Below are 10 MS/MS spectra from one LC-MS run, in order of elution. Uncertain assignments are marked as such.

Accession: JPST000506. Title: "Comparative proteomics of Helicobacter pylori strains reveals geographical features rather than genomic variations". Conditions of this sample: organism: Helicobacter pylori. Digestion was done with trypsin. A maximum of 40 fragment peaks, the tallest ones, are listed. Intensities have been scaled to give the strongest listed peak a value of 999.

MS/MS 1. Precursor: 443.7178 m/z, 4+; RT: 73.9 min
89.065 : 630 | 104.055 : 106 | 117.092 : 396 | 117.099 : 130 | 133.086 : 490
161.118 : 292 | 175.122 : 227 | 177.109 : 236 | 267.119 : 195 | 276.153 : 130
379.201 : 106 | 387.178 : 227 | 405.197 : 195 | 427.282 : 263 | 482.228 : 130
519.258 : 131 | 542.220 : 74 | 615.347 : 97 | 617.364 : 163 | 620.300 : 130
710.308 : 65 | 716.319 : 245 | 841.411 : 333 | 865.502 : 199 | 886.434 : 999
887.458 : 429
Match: not identified
Precursor neutral mass: 1770.842 Da

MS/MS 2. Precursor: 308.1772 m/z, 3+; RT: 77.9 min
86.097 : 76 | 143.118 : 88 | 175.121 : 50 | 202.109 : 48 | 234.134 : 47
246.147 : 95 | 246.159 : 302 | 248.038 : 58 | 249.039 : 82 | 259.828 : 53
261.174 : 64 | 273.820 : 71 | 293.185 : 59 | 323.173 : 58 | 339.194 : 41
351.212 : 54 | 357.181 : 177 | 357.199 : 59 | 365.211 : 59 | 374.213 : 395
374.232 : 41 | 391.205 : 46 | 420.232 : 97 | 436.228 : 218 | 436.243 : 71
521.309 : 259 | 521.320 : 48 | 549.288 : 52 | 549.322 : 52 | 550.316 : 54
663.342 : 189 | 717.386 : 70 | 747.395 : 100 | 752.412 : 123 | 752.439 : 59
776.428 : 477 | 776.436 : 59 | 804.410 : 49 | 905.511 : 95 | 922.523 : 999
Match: unassigned
Precursor neutral mass: 921.510 Da

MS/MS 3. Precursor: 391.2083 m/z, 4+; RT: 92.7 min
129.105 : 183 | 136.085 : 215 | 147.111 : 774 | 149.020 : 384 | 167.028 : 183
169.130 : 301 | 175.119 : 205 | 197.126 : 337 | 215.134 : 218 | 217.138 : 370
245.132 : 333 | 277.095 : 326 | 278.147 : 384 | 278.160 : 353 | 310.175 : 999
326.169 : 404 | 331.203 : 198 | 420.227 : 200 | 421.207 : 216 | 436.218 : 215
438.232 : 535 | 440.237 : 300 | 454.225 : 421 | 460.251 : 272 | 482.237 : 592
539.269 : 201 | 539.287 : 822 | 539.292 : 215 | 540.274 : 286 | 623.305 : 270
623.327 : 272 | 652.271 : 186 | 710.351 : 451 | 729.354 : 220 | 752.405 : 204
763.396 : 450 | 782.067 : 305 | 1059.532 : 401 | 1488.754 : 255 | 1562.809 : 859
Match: no peptide assigned
Precursor neutral mass: 1560.804 Da

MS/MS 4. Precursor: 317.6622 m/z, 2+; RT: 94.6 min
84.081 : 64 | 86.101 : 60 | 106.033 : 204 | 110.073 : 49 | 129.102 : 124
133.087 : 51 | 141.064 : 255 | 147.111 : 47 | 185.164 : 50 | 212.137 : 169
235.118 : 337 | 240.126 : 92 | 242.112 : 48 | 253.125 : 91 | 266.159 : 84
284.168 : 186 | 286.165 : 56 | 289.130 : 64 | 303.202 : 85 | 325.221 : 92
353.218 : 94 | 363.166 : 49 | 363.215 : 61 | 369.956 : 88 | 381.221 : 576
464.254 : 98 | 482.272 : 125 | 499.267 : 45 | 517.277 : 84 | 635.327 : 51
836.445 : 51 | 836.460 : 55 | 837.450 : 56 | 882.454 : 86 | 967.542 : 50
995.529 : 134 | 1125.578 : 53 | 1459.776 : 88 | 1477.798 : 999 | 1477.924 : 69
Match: unidentified
Precursor neutral mass: 633.310 Da

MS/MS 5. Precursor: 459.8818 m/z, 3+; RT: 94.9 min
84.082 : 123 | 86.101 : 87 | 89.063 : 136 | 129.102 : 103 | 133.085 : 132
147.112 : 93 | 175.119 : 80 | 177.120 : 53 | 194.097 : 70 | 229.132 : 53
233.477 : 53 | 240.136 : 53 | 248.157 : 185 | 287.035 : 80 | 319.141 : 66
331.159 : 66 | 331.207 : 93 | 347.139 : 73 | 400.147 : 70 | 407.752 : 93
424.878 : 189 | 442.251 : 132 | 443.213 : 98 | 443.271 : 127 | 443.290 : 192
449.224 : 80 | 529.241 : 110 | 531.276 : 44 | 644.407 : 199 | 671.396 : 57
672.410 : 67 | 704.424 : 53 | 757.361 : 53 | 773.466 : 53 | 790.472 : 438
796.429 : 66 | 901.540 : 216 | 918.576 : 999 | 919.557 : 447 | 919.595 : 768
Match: no reliable match
Precursor neutral mass: 1376.624 Da

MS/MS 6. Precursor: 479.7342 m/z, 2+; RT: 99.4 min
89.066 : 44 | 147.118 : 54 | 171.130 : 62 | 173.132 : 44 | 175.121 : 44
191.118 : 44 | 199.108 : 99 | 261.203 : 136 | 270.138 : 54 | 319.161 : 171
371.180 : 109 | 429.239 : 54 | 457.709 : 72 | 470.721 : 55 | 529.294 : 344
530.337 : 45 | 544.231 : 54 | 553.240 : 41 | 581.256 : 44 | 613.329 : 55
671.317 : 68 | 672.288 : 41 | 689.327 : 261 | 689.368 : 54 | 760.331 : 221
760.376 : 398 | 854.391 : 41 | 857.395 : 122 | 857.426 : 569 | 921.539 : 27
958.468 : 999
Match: no confident match
Precursor neutral mass: 957.454 Da

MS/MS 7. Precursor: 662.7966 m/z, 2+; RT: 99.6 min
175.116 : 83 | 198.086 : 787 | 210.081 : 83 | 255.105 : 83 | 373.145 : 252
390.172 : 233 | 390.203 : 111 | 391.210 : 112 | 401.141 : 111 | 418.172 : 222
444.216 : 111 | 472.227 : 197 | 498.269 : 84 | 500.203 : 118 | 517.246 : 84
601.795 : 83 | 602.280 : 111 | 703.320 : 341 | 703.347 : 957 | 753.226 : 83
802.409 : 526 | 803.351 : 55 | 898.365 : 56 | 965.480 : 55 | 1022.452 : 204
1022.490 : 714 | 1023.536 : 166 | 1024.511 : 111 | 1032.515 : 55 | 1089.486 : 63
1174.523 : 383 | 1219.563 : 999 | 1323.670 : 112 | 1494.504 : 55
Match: no confident match
Precursor neutral mass: 1323.579 Da

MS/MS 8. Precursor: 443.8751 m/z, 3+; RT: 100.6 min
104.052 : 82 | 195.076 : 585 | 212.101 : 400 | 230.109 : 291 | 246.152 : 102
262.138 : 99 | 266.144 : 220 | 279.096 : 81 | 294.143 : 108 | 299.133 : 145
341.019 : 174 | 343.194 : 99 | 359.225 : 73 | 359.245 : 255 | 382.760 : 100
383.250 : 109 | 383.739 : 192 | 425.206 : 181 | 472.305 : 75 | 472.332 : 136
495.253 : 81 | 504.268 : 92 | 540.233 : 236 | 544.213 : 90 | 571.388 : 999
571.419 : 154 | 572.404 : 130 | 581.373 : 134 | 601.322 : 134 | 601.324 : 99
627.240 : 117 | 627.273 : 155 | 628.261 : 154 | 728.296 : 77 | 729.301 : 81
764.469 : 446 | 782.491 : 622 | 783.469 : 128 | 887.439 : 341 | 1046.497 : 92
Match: TQIASTTSDYDK
Match probability: 99%
Other contenders: -
Theoretical neutral mass: 1328.6096 Da | Intensity explained: 16% | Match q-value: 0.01 | Precursor neutral mass: 1328.603 Da | Order not shown by the fragments: T1-I3, A4-T6, D11-K12
Peak assignments:
  212.101 b2-H2O+
  262.138 y2+
  343.194 b3+
  425.206 y3+
  540.233 y4+
  627.273 y5+
  728.296 y6+

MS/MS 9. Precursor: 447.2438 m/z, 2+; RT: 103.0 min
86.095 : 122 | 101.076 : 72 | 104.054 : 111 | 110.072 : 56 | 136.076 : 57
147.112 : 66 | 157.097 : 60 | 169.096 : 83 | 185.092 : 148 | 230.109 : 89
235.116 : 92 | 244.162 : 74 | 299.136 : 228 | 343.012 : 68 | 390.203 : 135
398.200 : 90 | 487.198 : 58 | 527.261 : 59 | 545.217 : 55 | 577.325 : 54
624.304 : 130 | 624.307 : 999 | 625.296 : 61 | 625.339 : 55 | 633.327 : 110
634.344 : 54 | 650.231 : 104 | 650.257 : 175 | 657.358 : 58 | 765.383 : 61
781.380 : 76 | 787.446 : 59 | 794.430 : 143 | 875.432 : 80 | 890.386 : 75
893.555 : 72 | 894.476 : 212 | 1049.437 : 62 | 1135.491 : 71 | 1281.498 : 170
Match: VGIPHAGDK
Match probability: 85%
Other contenders: -
Theoretical neutral mass: 892.4767 Da | Intensity explained: 36% | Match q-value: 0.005 | Precursor neutral mass: 892.473 Da | Order not shown by the fragments: A6-D8
Peak assignments:
  86.095 imm(L/I)
  110.072 imm(H)
  147.112 y1+
  157.097 b2+
  390.203 y4+
  527.261 y5+
  624.307 y6+
  794.430 y8+

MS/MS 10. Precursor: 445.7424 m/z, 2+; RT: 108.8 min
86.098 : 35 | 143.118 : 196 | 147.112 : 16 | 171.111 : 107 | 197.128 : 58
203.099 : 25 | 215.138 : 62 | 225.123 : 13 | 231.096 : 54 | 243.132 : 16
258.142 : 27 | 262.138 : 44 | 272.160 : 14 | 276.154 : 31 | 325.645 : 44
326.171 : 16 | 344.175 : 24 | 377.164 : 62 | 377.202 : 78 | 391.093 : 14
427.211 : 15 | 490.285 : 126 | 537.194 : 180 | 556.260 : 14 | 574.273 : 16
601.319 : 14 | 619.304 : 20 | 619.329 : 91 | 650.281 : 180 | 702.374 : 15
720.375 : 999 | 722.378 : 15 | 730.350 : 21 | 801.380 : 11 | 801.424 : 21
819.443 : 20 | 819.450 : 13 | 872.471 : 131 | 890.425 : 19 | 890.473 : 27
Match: AVTELTEK
Match probability: 99%
Other contenders: -
Theoretical neutral mass: 889.4757 Da | Intensity explained: 70% | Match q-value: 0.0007 | Precursor neutral mass: 889.470 Da | Order not shown by the fragments: none
Peak assignments:
  86.098 imm(L/I)
  143.118 a2+
  147.112 y1+
  171.111 b2+
  197.128 int(LT-H2O)
  215.138 int(LT)
  225.123 int(EL-H2O)
  231.096 int(TE)
  243.132 int(EL)
  258.142 y2-H2O+
  272.160 b3+
  276.154 y2+
  377.202 y3+
  490.285 y4+
  601.319 y5-H2O+
  619.329 y5+
  720.375 y6+
  801.424 y7-H2O+
  819.443 y7+
  890.473 parent+